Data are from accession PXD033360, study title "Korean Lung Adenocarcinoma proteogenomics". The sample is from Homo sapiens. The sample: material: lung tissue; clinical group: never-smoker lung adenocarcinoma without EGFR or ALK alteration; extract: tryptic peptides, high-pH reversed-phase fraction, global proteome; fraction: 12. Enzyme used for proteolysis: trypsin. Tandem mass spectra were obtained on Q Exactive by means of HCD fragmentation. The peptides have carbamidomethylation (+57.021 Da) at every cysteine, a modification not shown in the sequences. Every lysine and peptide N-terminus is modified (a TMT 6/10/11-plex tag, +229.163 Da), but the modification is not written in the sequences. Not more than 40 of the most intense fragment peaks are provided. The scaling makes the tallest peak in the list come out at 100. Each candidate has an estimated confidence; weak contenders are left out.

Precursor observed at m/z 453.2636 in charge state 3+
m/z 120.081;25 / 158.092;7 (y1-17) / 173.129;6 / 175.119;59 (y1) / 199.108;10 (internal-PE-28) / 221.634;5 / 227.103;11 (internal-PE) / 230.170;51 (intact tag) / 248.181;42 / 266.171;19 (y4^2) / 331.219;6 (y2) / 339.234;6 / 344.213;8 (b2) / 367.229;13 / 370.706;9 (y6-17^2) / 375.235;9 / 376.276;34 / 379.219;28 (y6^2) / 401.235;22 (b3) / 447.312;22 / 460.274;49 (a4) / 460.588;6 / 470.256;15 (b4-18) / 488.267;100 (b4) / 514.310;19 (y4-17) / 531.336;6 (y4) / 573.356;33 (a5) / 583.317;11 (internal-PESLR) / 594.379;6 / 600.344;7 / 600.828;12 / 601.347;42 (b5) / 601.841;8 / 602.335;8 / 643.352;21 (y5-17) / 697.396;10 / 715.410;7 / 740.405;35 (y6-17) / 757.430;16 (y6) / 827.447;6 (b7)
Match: GGGSLPESLRR - 99%
Elemental formula: C54[13C]4H101N18[15N]O18 | Share of listed intensity explained: 72% | Backbone bonds with an ion: 7 of 10 | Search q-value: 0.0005 | Taxon: Homo sapiens | Residues the ladder does not order: G1-G2, P6-E7, S8-L9